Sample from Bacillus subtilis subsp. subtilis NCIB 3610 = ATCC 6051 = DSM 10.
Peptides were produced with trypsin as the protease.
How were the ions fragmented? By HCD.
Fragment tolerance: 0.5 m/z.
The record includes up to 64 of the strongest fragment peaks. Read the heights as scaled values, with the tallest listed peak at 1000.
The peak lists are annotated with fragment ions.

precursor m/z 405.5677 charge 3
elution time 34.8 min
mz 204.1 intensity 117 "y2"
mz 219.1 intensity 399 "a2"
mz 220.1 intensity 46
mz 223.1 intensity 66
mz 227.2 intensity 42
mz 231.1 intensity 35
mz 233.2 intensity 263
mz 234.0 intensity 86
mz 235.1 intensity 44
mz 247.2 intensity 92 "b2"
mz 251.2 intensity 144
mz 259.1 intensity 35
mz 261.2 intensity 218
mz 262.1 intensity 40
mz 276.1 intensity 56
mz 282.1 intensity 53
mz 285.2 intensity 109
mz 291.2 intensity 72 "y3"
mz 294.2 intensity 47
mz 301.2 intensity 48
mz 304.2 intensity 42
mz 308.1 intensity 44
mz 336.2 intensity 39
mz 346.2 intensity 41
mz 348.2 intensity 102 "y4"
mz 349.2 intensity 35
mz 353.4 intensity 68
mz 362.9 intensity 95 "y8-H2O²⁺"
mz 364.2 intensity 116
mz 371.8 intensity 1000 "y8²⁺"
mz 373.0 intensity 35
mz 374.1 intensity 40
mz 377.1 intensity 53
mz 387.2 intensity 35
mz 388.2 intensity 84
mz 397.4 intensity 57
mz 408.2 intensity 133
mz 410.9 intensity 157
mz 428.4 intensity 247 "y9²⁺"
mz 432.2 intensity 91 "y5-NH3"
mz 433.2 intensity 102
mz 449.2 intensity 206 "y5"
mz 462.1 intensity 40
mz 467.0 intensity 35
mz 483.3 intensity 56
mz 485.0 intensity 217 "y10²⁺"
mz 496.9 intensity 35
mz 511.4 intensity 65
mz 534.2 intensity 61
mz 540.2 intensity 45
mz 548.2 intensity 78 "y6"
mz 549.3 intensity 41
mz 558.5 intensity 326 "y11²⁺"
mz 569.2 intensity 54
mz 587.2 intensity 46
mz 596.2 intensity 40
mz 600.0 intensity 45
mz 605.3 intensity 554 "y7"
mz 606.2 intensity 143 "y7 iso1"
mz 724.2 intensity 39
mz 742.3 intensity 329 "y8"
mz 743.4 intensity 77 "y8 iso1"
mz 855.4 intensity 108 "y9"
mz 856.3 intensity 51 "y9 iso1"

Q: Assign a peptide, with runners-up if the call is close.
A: VFLLHGVTGSGK - 99%

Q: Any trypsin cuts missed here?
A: No site was missed.